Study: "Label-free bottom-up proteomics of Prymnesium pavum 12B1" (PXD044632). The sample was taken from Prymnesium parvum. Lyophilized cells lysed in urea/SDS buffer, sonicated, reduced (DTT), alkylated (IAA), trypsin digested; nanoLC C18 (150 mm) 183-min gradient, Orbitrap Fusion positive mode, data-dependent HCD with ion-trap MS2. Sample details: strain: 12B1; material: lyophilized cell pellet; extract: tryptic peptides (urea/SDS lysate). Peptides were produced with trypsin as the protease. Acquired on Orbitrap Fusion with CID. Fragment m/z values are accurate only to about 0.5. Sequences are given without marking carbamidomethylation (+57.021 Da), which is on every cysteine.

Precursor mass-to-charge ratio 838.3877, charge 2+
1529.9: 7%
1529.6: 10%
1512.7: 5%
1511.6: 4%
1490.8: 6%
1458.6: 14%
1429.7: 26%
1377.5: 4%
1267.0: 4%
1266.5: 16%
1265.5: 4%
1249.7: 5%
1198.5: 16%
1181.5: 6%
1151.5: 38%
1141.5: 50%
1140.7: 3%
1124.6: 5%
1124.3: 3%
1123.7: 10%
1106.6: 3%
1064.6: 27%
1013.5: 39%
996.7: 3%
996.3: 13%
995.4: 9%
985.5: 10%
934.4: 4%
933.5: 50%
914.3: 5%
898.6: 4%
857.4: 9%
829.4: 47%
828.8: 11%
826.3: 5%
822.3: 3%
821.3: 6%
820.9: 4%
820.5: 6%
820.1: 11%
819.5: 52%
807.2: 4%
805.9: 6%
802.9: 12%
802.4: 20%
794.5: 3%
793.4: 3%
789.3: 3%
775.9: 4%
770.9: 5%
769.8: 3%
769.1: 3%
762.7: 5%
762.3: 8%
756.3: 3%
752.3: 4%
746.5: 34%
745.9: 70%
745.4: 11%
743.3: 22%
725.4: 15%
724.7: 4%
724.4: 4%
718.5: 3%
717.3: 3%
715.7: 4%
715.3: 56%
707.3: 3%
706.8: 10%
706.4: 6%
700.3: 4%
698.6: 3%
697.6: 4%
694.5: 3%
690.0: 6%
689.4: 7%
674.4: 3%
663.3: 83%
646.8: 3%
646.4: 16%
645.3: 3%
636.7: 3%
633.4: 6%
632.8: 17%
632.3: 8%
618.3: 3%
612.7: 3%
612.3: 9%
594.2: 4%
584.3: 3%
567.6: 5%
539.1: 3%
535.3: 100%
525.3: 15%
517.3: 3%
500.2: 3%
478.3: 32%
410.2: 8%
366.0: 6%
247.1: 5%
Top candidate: FVYDSMNGVQGPYAK
Probability: 0.99
Other contenders: none found
Elemental formula: C76H110N18O23S | Calculated mass: 1674.7712 Da | Precursor error: -6.2 ppm | Backbone bonds with an ion: 12 of 14 | Taxon: Prymnesium parvum | Order not shown by the fragments: F1-V2, P12-Y13
Explained peaks:
  478.3 y4
  535.3 y5
  663.3 y6
  762.3 y7
  819.5 y8
  933.5 y9
  1064.6 y10
  1151.5 y11
  1266.5 y12
  1429.7 y13
  247.1 b2
  410.2 b3
  525.3 b4
  612.3 b5
  743.3 b6
  857.4 b7
  914.3 b8
  1013.5 b9
  1141.5 b10
  1198.5 b11
  1458.6 b13
  1529.6 b14
  517.3 y5-18
  645.3 y6-18
  646.4 y6-17
  745.4 y7-17
  802.4 y8-17
  594.2 b5-18
  725.4 b6-18
  995.4 b9-18
  996.3 b9-17
  1181.5 b11-17
  1512.7 b14-17
  584.3 a5
  715.3 y13^2+ or a6
  829.4 precursor-18^2+
  934.4 y9 iso1